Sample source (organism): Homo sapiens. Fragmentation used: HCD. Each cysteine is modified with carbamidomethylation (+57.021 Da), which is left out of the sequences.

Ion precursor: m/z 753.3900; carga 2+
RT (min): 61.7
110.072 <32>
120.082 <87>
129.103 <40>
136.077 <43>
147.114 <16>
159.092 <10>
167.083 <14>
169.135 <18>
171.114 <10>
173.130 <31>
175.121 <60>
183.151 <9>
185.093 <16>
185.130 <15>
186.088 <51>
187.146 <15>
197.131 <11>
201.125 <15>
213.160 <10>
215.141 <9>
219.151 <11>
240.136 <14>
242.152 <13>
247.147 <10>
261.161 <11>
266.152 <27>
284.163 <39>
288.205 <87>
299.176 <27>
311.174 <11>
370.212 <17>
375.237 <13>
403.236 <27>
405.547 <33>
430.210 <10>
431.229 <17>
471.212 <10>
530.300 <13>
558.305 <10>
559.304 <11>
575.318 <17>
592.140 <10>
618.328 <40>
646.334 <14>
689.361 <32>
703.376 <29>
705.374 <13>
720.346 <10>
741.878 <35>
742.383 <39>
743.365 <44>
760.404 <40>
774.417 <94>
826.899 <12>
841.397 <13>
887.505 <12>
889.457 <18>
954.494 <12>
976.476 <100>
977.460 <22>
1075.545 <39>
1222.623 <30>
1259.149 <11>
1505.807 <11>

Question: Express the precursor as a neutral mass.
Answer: From (m/z − 1.00728) × 2 we get 1504.765 Da.

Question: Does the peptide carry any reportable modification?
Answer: Modifications to report: none.

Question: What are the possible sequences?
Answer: PSVFVSEAASQDLR [confident]

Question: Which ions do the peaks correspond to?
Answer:
| m/z | ion |
|---|---|
| 120.082 | imm(F) |
| 167.083 | b2-H2O |
| 175.121 | y1 |
| 185.093 | b2 |
| 219.151 | internal-VF-CO |
| 247.147 | internal-VF |
| 266.152 | b3-H2O |
| 284.163 | b3 |
| 288.205 | y2 |
| 403.236 | y3 |
| 431.229 | b4 |
| 530.300 | b5 |
| 618.328 | y5 |
| 689.361 | y6 |
| 742.383 | y7-H2O |
| 743.365 | y7-NH3 |
| 760.404 | y7 |
| 889.457 | y8 |
| 976.476 | y9 |
| 1075.545 | y10 |
| 1222.623 | y11 |

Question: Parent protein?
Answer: E3 ubiquitin-protein ligase ZNRF4 (ZNRF4, Q8WWF5), residues 210 to 223.

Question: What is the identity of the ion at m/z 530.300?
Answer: The annotation at m/z 530.300 is b5, which stands for the first 5 residues (PSVFV), charge 1+.

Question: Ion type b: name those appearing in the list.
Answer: b2, b3, b4 and b5.